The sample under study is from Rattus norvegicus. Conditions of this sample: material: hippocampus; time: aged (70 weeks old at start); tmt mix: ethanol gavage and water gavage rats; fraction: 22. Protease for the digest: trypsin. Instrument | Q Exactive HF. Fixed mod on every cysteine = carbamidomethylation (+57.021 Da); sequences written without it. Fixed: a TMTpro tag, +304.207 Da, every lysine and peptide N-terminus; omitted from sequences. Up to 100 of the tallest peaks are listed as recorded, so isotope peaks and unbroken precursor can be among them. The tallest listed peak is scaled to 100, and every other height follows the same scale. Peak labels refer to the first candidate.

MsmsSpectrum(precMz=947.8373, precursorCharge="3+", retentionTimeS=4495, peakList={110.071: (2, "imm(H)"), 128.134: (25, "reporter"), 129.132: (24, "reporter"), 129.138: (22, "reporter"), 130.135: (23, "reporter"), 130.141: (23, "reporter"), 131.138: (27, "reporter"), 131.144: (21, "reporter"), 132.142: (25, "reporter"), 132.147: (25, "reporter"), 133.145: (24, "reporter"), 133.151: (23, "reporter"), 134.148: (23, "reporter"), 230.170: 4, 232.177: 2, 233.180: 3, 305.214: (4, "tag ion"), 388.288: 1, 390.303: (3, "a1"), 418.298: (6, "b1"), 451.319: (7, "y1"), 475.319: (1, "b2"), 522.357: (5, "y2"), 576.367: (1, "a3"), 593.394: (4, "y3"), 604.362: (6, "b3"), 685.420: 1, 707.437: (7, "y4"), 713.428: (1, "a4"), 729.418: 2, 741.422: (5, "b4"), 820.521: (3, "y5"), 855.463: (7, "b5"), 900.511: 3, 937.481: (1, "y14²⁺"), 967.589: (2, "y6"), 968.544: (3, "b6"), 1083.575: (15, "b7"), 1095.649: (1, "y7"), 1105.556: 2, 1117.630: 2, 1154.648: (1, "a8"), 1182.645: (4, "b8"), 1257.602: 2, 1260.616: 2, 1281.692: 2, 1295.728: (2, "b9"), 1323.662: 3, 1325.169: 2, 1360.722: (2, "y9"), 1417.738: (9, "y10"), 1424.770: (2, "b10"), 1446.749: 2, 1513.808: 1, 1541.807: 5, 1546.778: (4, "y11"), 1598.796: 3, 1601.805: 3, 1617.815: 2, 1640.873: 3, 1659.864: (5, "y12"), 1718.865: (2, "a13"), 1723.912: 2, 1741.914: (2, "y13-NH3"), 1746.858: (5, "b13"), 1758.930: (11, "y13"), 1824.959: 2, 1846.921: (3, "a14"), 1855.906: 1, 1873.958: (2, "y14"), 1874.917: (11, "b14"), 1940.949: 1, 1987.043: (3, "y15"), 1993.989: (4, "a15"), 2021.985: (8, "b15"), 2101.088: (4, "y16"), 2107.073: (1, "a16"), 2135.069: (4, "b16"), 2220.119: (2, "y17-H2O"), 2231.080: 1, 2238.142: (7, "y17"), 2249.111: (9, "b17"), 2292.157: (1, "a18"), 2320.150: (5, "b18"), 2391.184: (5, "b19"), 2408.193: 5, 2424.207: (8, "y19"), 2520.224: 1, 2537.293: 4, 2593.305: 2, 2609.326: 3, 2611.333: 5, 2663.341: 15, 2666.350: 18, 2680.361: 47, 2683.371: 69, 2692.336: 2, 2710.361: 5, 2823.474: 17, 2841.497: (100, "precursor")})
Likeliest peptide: LGEHNIDVLEGNEQFINAAK with a sodium ion in place of a proton (+21.982 Da); the site is not settled
Estimated probability: 90%
Protein match: Trypsin (P00761)
Position in protein: 58-77
Species: Sus scrofa